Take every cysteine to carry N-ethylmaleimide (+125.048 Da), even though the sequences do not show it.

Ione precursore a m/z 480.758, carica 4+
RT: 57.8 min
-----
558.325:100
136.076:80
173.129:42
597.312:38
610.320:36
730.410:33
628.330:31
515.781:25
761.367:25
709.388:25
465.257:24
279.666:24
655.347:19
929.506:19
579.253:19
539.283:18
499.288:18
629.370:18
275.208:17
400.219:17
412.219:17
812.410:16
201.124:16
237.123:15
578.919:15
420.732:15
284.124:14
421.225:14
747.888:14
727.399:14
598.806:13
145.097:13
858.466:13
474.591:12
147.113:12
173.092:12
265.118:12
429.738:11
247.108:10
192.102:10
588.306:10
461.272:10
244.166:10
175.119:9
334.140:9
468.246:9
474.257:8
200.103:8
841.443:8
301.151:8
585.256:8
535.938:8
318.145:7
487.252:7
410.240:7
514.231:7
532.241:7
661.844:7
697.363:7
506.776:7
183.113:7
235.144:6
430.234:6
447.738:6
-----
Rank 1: EVKEAAVYTAQTAPGEKK, almost certain, 99%
Modified residues: none | Share of listed intensity explained: 69% | Backbone bonds with an ion: 10 of 17 | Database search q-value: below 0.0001 | Residues whose order the peaks leave open: E1-A6, T12-A13, G15-E16
Fragment matches: [(558.325, "y5"), (136.076, "Imm-Y"), (597.312, "y11^2"), (610.320, "b6-H2O"), (730.410, "y7"), (628.330, "b6"), (515.781, "y10^2"), (709.388, "b7-H2O"), (465.257, "y9^2"), (279.666, "y5^2"), (929.506, "y9"), (539.283, "b5-H2O"), (275.208, "y2"), (400.219, "KEAA internal"), (412.219, "PGEK internal"), (201.124, "a2"), (237.123, "YT-CO internal"), (420.732, "y8-H2O^2"), (284.124, "PGE internal"), (421.225, "y8-NH3^2"), (727.399, "b7"), (145.097, "TA-CO internal"), (858.466, "y8"), (147.113, "y1"), (173.092, "TA internal"), (265.118, "YT internal"), (429.738, "y8^2"), (247.108, "YT-H2O internal"), (588.306, "y11-H2O^2"), (461.272, "y4"), (468.246, "b4-H2O"), (200.103, "AQ internal"), (841.443, "y8-NH3"), (301.151, "TAQ internal"), (487.252, "b9-H2O^2"), (506.776, "y10-H2O^2")]

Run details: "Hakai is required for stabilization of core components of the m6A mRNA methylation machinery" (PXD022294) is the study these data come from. Sample species: Drosophila melanogaster. Sample conditions: strain: S2R+; material: cells; genotype: control knockdown (lacZ dsRNA). Peptides were generated by digestion with trypsin. Spectra from Q Exactive Plus, fragmentation method HCD.